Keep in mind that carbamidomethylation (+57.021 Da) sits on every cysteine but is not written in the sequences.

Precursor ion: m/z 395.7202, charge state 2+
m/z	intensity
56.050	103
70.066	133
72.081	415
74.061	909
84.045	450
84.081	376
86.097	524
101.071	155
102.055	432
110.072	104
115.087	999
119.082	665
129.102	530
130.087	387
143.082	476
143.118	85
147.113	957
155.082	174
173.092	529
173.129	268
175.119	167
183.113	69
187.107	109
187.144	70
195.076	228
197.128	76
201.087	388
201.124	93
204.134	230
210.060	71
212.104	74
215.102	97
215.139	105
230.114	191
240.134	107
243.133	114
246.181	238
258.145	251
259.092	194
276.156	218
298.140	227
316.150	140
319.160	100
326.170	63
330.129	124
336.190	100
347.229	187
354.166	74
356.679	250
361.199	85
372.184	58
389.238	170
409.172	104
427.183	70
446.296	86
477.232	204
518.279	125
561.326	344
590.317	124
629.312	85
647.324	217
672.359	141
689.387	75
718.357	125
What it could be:
* TQDVTVK (confidence 99%)
PTMs: none | Chemical formula: C33H59N9O13 | Calculated mass: 789.4232 Da | Cleavages seen: 6 of 6 | Protein match: Proliferating cell nuclear antigen (pcn-1, O02115) | Position in protein: 112-118 | Precursor neutral mass: 789.426 Da
Peaks accounted for: 72.081 immonium V | 74.061 a1 | 84.045 immonium Q-17 | 84.081 immonium K-17 | 101.071 immonium Q | 129.102 y1-18 | 130.087 y1-17 | 147.113 y1 | 212.104 b2-18 | 215.139 y4-17^2 | 230.114 b2 | 246.181 y2 | 298.140 internal DVT-18 | 316.150 internal DVT | 336.190 y6-18^2 | 347.229 y3 | 427.183 b4-17 | 446.296 y4 | 561.326 y5 | 672.359 y6-17 | 689.387 y6

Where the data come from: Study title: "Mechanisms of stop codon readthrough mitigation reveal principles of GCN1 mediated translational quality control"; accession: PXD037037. Species in the dataset: Caenorhabditis elegans and Homo sapiens. The enzyme used for digestion was trypsin. Data were collected with HCD fragmentation on Q Exactive HF.